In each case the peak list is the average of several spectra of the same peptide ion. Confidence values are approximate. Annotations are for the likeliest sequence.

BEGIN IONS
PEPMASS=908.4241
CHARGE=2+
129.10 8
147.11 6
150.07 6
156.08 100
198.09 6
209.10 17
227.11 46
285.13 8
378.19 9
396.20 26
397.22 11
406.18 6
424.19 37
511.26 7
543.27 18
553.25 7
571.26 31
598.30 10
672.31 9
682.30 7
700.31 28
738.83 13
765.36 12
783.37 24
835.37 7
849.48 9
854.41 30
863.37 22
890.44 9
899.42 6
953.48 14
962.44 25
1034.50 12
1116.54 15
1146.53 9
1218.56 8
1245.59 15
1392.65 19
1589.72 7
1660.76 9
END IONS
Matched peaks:
156.08  y1
227.11  y2
424.19  b5
571.26  b6
854.41  y10
700.31  b7
396.20  a5
962.44  b9
783.37  y9
863.37  b8
1392.65  y14
543.27  a6
209.10  y2-18
1116.54  y12
1245.59  y13
953.48  y11
738.83  b16^2
765.36  y15^2
397.22  y4
598.30  y6
1660.76  b18
672.31  a7
1218.56  b13
285.13  internal HF
835.37  a8
511.26  y5
553.25  b6-18
1589.72  b17
682.30  b7-18
406.18  b5-18
899.42  prec-18^2
198.09  b3-18
Best candidate: GGTAHFEYVAGGASNGLAH - 0.99
Modifications: none; Organism: Escherichia coli; Order not shown by the fragments: G1-A4, G11-A13

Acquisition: Sampled organism(s): Escherichia coli. The peptide ions were fragmented by HCD.